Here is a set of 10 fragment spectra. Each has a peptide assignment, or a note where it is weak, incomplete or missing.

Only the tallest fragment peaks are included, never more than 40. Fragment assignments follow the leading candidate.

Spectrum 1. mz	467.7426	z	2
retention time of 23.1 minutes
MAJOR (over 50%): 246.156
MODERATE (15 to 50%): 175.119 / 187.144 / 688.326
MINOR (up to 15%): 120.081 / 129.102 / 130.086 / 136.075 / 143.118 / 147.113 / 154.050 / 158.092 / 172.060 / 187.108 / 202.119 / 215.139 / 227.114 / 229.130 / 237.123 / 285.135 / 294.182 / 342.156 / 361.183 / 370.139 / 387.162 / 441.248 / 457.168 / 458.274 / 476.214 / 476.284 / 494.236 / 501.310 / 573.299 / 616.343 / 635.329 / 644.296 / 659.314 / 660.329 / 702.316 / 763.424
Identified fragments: 158.092 [y1-NH3] | 175.119 [y1] | 187.144 [int IT-CO] | 215.139 [int IT] | 229.130 [y2-NH3] | 246.156 [y2] | 361.183 [y3] | 441.248 [b4-NH3] | 458.274 [b4] | 476.214 [y4] | 573.299 [b5] | 660.329 [a6] | 688.326 [b6]
Putative peptide: RITSDDAR via the M+1 peak
Reliability: speculative, 30%
Also possible: n/a
Observed mass: 933.471 Da (M+1 peak)

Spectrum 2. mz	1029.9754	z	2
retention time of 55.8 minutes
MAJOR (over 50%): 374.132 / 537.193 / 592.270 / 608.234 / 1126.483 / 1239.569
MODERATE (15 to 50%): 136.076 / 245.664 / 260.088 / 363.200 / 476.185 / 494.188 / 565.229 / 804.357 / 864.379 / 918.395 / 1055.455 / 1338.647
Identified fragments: 136.076 [imm(Y)] | 260.088 [int SGD] | 363.200 [y3] | 374.132 [b4] | 537.193 [b5] | 592.270 [y5] | 608.234 [b6] | 804.357 [y7] | 918.395 [y8] | 1055.455 [y9] | 1126.483 [y10] | 1239.569 [y11] | 1338.647 [y12]
Putative peptide: [Carbamyl]-ASGDYAIVIAHNPDNDTSR
Reliability: good, 85%
Also possible: n/a
Modifications: carbamylation on the N-terminus; Error: -1.9 ppm; Taxon: Arabidopsis thaliana; Observed mass: 2057.936 Da

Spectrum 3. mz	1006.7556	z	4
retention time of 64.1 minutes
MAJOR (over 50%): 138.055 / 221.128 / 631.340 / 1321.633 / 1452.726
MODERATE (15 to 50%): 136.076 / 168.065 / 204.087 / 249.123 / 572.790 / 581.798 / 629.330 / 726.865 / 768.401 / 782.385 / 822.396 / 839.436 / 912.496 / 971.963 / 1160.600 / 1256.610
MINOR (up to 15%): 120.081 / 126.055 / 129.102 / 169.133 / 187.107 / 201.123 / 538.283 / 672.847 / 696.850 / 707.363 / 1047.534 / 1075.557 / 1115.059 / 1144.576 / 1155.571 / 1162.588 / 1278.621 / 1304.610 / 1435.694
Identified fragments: 120.081 [imm(F)] | 129.102 [y1-H2O] | 136.076 [imm(Y)] | 187.107 [int SV] | 201.123 [int SL] | 221.128 [a2] | 249.123 [b2] | 631.340 [y6] | 696.850 [b13-H2O++] | 726.865 [y14++] | 768.401 [y7] | 782.385 [y15-NH3++] | 839.436 [y8] | 971.963 [y19++] | 1047.534 [b10] | 1155.571 [y11] | 1160.600 [b11] | 1256.610 [y12] | 1435.694 [y14-NH3] | 1452.726 [y14]
Putative peptide: TFPSVRQSSGLYSLSSVVSVTSSSQPVTCNVAHPATNTK
Reliability: good, 90%
Also possible: n/a
Modifications: none; Error: -1.9 ppm; Observed mass: 4022.993 Da

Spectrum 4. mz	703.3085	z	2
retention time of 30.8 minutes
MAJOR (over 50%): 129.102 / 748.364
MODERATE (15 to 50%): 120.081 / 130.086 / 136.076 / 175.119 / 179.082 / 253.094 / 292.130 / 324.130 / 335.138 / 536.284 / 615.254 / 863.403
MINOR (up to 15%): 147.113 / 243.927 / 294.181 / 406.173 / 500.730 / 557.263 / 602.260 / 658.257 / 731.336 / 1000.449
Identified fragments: 120.081 [imm(F)] | 129.102 [y1-H2O] | 130.086 [y1-NH3] | 136.076 [imm(Y)] | 147.113 [y1] | 179.082 [a1] | 253.094 [int HD] | 294.181 [y2] | 324.130 [int AHD] | 335.138 [b2] | 406.173 [b3] | 500.730 [y8++] | 536.284 [y4] | 602.260 [int PDNQF] | 658.257 [b5] | 731.336 [y6-NH3] | 748.364 [y6] | 1000.449 [y8]
Putative peptide: [Carbamyl]-YQAHDPDNQFK
Reliability: good, 85%
Also possible: n/a
Modifications: carbamylation on the N-terminus; Error: -2.4 ppm; Observed mass: 1404.602 Da

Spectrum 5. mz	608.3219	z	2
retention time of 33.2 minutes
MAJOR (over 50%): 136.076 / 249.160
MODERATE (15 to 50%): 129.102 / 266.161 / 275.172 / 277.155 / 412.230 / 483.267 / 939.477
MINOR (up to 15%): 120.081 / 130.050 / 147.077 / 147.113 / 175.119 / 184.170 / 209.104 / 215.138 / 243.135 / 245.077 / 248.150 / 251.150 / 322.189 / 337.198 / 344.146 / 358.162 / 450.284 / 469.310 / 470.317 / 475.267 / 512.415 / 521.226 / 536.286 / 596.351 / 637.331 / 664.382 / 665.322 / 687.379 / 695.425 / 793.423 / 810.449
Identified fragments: 130.050 [y1-NH3] | 136.076 [imm(Y)] | 147.077 [y1] | 209.104 [int AH] | 215.138 [int LE-CO] | 243.135 [int LE] | 245.077 [int ED] | 249.160 [a2] | 266.161 [int HK] | 275.172 [y2] | 277.155 [b2] | 322.189 [int IAH] | 337.198 [int AHK] | 344.146 [int EDV] | 358.162 [int LED] | 412.230 [y3] | 450.284 [int IAHK] | 483.267 [y4] | 521.226 [b4] | 596.351 [y5] | 695.425 [y6] | 793.423 [y7-NH3] | 810.449 [y7]
Putative peptide: YLEDVIAHKQ
Reliability: firm, 99%
Also possible: n/a
Modifications: none; Error: -0.2 ppm; Observed mass: 1214.629 Da

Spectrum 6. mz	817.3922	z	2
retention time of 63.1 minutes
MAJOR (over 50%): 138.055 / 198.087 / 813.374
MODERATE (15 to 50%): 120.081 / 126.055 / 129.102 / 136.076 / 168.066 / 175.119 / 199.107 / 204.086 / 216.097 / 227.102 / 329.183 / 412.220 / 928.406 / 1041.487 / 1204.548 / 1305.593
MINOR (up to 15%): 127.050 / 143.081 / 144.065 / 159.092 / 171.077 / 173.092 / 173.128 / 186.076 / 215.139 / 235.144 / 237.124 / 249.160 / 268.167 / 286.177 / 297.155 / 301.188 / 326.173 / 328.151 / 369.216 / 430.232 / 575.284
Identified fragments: 136.076 [imm(Y)] | 159.092 [imm(W)] | 175.119 [y1] | 198.087 [b2-H2O] | 215.139 [int LT] | 216.097 [b2] | 268.167 [int ALT-H2O] | 286.177 [int ALT] | 301.188 [a3] | 329.183 [b3] | 412.220 [b4-H2O] | 430.232 [b4] | 575.284 [b5-H2O] | 813.374 [y7] | 928.406 [y8] | 1041.487 [y9] | 1204.548 [y10] | 1305.593 [y11]
Putative peptide: [Carbamyl]-TALTYIDGSGNWHR
Reliability: good, 90%
Also possible: n/a
Modifications: carbamylation on the N-terminus; Error: +3.3 ppm; Observed mass: 1632.770 Da

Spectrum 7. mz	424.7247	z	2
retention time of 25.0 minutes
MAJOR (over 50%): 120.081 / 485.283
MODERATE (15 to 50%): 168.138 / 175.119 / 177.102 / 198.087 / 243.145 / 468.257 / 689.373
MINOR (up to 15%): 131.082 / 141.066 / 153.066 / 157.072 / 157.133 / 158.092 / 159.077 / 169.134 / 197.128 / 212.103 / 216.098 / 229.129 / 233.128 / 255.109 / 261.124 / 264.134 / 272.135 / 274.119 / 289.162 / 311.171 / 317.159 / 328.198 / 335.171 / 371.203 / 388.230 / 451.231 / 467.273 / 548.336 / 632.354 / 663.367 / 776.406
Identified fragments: 131.082 [a2] | 141.066 [b2-H2O] | 158.092 [y1-NH3] | 159.077 [b2] | 175.119 [y1] | 198.087 [b3-H2O] | 216.098 [b3] | 272.135 [y2-NH3] | 289.162 [y2] | 632.354 [y5] | 689.373 [y6]
Putative peptide: TGGNTKNR via the M+1 peak
Reliability: good, 95%
Also possible: n/a
Modifications: none; Observed mass: 847.435 Da (M+1 peak)

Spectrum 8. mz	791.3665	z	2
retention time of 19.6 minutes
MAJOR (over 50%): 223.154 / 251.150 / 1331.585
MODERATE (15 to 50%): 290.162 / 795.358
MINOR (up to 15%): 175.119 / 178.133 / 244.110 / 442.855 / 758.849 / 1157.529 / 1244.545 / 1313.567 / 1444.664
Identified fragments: 175.119 [y1] | 223.154 [a2] | 251.150 [b2] | 795.358 [y8] | 1244.545 [y12] | 1313.567 [y13-H2O] | 1331.585 [y13] | 1444.664 [y14]
Putative peptide: HLSSSQFSSGSQSSR
Reliability: good, 90%
Also possible: n/a
Modifications: none; Error: +0.3 ppm; Taxon: Homo sapiens; Observed mass: 1580.718 Da

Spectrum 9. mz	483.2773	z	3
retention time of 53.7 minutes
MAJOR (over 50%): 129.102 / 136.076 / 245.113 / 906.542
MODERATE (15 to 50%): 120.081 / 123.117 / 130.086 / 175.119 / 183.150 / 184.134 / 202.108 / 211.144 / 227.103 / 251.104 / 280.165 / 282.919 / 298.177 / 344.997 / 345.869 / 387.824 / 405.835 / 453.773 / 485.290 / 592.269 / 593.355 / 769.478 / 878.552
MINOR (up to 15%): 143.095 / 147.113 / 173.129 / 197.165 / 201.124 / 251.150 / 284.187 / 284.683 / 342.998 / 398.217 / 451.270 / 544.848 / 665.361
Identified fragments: 227.103 [y2-H2O] | 245.113 [y2] | 280.165 [int PLS-H2O] | 298.177 [int PLS] | 451.270 [int TVLH] | 453.773 [b8++] | 593.355 [b11-H2O++] | 769.478 [b7] | 906.542 [b8]
Putative peptide: KLDVTVLHPLSPE
Reliability: fair, 75%
Also possible: n/a
Observed mass: 1446.810 Da

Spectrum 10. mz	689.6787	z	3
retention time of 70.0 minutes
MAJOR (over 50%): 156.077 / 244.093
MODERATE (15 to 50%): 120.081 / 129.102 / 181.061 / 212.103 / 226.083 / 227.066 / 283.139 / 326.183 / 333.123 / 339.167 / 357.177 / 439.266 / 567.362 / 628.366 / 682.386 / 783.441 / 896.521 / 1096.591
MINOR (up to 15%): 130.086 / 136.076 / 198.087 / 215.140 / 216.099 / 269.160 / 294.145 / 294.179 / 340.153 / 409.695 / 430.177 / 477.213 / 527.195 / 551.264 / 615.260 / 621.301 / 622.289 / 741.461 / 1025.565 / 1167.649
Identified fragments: 156.077 [y1] | 212.103 [int PN] | 215.140 [int IT] | 216.099 [a2] | 226.083 [b2-H2O] | 227.066 [b2-NH3] | 244.093 [b2] | 269.160 [y2] | 283.139 [int PNA] | 326.183 [y3] | 333.123 [int NAM[Oxidation]] | 339.167 [b3-H2O] | 340.153 [b3-NH3] | 357.177 [b3] | 430.177 [int PNAM[Oxidation]] | 439.266 [y4] | 567.362 [y5] | 615.260 [int PNAM[Oxidation]NA] | 621.301 [b6-H2O] | 622.289 [b6-NH3] | 682.386 [y6] | 783.441 [y7] | 896.521 [y8] | 1025.565 [y9] | 1096.591 [y10] | 1167.649 [y11]
Putative peptide: QDLPNAM[Oxidation]NAAEITDKLGLH
Reliability: firm, 99%
Also possible: n/a
Modifications: oxidation on M7; Error: +1.9 ppm; Observed mass: 2066.014 Da

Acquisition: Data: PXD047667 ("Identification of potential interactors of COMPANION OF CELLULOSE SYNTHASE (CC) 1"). Source species: Arabidopsis thaliana. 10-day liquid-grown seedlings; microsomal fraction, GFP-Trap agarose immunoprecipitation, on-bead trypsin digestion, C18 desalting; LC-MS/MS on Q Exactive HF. Sample details: material: seedlings; time: 10 days growth; medium: liquid half-strength Murashige and Skoog with 1% sucrose; extract: microsomal fraction, anti-GFP immunoprecipitation. Peptides were produced with trypsin as the protease. MS instrument: Q Exactive HF | fragmentation: HCD.